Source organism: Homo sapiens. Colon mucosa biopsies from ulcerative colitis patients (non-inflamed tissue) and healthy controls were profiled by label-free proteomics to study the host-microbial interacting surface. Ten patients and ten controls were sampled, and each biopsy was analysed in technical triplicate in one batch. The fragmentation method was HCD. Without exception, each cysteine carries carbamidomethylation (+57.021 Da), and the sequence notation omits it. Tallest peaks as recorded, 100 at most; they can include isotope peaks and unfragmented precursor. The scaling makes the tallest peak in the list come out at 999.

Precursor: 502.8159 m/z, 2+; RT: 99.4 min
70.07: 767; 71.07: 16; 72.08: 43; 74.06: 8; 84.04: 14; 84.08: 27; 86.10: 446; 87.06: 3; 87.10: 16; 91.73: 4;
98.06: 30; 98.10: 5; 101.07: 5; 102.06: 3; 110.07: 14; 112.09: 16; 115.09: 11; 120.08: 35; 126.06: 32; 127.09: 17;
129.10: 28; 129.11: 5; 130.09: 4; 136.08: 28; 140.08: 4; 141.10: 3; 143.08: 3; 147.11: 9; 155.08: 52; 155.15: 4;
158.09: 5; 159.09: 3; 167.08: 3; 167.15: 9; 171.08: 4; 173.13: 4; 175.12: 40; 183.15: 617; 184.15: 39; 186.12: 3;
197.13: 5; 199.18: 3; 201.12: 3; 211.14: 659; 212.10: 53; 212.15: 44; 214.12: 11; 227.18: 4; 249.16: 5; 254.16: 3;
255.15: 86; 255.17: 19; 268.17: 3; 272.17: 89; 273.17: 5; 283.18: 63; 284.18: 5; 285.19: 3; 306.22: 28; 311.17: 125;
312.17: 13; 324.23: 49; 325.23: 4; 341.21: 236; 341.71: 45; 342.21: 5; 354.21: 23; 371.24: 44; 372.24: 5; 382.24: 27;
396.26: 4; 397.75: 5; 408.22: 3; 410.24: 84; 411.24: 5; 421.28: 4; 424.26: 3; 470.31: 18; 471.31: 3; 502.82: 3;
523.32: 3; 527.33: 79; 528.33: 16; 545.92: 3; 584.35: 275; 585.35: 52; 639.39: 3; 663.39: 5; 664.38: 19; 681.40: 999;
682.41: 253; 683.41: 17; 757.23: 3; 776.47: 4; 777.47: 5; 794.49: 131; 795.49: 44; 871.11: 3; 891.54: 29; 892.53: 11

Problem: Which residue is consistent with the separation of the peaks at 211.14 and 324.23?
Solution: The residue mass of leucine or isoleucine (L/I) is 113.08, which matches the gap of 113.09.

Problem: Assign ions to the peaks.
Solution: 70.07 [immonium P], 71.07 [immonium P 13C], 72.08 [immonium V], 86.10 [immonium L/I], 87.10 [immonium L/I 13C], 112.09 [immonium R-NH3], 127.09 [int. PG-CO], 129.11 [immonium R], 155.08 [int. PG], 158.09 [y1-NH3], 175.12 [y1], 183.15 [a2], 184.15 [a2 13C], 197.13 [int. VP], 211.14 [b2], 212.10 [int. PGG], 212.15 [b2 13C], 214.12 [int. GGV], 254.16 [y2-H2O], 255.15 [y2-NH3], 268.17 [int. LPG], 272.17 [y2], 273.17 [y2 13C], 306.22 [b3-H2O], 311.17 [int. PGGV], 312.17 [int. PGGV 13C], 324.23 [b3], 325.23 [b3 13C], 341.21 [y7++], 341.71 [y7++ 13C], 342.21 [y7++ 13C2], 354.21 [y3-NH3], 371.24 [y3], 372.24 [y3 13C], 397.75 [y8++], 410.24 [int. PGGVV], 411.24 [int. PGGVV 13C], 421.28 [b4], 470.31 [y4], 471.31 [y4 13C], 502.82 [parent++], 527.33 [y5], 528.33 [y5 13C], 584.35 [y6], 585.35 [y6 13C], 664.38 [y7-NH3], 681.40 [y7], 682.41 [y7 13C], 683.41 [y7 13C2], 777.47 [y8-NH3], 794.49 [y8], 795.49 [y8 13C], 891.54 [y9]

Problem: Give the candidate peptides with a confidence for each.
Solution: LPLPGGVVPR
ID confidence: 99%

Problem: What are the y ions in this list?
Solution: y1, y2, y3, y4, y5, y6, y7, y8 and y9.

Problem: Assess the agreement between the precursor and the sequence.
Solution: Error -0.6 ppm vs. calculated m/z 502.8162.

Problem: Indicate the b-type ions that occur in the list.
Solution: b2, b3 and b4.